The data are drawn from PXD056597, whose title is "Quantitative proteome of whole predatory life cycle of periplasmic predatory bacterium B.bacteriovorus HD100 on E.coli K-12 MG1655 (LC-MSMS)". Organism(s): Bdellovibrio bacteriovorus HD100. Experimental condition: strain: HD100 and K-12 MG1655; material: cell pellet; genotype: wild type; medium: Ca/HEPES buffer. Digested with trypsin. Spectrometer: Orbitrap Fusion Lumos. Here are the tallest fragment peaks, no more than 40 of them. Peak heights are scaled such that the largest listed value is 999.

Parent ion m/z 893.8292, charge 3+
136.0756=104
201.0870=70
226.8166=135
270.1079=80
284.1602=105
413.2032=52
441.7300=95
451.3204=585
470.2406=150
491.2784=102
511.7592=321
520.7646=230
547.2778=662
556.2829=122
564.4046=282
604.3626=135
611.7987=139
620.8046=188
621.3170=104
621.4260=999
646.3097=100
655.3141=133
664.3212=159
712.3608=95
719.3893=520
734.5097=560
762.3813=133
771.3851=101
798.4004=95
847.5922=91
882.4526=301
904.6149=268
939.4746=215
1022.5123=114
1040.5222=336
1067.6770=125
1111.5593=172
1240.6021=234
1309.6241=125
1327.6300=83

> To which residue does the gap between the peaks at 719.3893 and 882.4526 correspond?
Gap: 163.0633 | Match: tyrosine (Y) | Residue mass: 163.0633

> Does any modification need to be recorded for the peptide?
Yes. Present: a TMTpro tag on the N-terminus and a TMTpro tag on K20.

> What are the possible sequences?
[TMTpro]-ADIDYGTAESLTAYGIIGLK[TMTpro]
Assignment confidence: very strong

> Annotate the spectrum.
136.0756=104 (imm. Y)
201.0870=70 (int. AE)
226.8166=135 (?)
270.1079=80 (?)
284.1602=105 (?)
413.2032=52 (?)
441.7300=95 (?)
451.3204=585 (y_1)
470.2406=150 (?)
491.2784=102 (b_2)
511.7592=321 (?)
520.7646=230 (?)
547.2778=662 (?)
556.2829=122 (?)
564.4046=282 (y_2)
604.3626=135 (b_3)
611.7987=139 (?)
620.8046=188 (?)
621.3170=104 (?)
621.4260=999 (y_3)
646.3097=100 (?)
655.3141=133 (?)
664.3212=159 (?)
712.3608=95 (?)
719.3893=520 (b_4)
734.5097=560 (y_4)
762.3813=133 (?)
771.3851=101 (?)
798.4004=95 (?)
847.5922=91 (y_5)
882.4526=301 (b_5)
904.6149=268 (y_6)
939.4746=215 (b_6)
1022.5123=114 (b_7-18)
1040.5222=336 (b_7)
1067.6770=125 (y_7)
1111.5593=172 (b_8)
1240.6021=234 (b_9)
1309.6241=125 (b_10-18)
1327.6300=83 (b_10)

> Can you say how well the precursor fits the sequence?
Theoretical m/z 893.8294; mass error -0.2 ppm.

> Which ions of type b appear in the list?
b2, b3, b4, b5, b6, b7, b8, b9 and b10.

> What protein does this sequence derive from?
Small ribosomal subunit protein uS3 (rpsC, Q6MJ20), residues 180 to 199.